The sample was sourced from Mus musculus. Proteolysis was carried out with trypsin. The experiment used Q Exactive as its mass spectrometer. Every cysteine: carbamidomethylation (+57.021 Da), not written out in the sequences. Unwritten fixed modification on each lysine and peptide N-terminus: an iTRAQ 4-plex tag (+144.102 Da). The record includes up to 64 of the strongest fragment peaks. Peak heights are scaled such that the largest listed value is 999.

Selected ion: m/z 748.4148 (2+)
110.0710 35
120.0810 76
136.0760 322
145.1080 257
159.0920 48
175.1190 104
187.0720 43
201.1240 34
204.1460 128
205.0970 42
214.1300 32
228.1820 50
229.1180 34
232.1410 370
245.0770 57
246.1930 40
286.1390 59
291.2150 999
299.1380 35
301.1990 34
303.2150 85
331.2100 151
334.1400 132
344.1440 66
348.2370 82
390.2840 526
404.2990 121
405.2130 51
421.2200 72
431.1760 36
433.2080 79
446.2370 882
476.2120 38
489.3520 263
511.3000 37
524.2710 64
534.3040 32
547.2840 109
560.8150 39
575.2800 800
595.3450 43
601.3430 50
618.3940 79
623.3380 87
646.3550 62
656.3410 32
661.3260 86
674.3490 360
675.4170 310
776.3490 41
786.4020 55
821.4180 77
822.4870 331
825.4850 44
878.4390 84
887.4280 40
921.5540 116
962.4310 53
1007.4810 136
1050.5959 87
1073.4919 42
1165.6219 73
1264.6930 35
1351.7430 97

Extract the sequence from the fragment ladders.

The precursor at m/z 748.4148 with charge 2+ has a neutral mass of 1494.815 Da.

y series, C-terminal residue first, counted from water plus a proton (19.018):
y1 291.2150: +272.1972 = K(+144.10)
y2 390.2840: +99.0690 = V
y3 489.3520: +99.0680 = V
y4 618.3940: +129.0420 = E
y5 675.4170: +57.0230 = G
y6 822.4870: +147.0700 = F
y7 921.5540: +99.0670 = V
y8 1050.5959: +129.0419 = E
y9 1165.6219: +115.0260 = D
y10 1264.6930: +99.0711 = V
Spacing between the final y ion and MH+: 231.13 = S with the terminal +144.10

We read the b series from the N-terminus, starting from a proton (1.007):
b1 232.1410: +231.1337 = S with the terminal +144.10
b2 331.2100: +99.0690 = V
b3 446.2370: +115.0270 = D
b4 575.2800: +129.0430 = E
b5 674.3490: +99.0690 = V
b6 821.4180: +147.0690 = F
b7 878.4390: +57.0210 = G
b8 1007.4810: +129.0420 = E
Last b -> MH+ - H2O (whole peptide): 470.33 = a gap of unknown composition

The matched peptide is SVDEVFGEVVK, calculated mass 1494.817 Da.

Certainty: 99%
Matched peaks: imm. F 120.0810, whole tag 145.1080, int GE 187.0720, int EV-CO 201.1240, a1 204.1460, int FG 205.0970, int EV 229.1180, b1 232.1410, int DE 245.0770, int GEV 286.1390, y1 291.2150, a2 303.2150, b2 331.2100, int FGE 334.1400, int VDE 344.1440, y2 390.2840, int EVFG 433.2080, b3 446.2370, y3 489.3520, a4 547.2840, b4 575.2800, y4 618.3940, a5 646.3550, b5-H2O 656.3410, b5 674.3490, y5 675.4170, b6 821.4180, y6 822.4870, b7 878.4390, y7 921.5540, b8 1007.4810, y8 1050.5959, y9 1165.6219, y10 1264.6930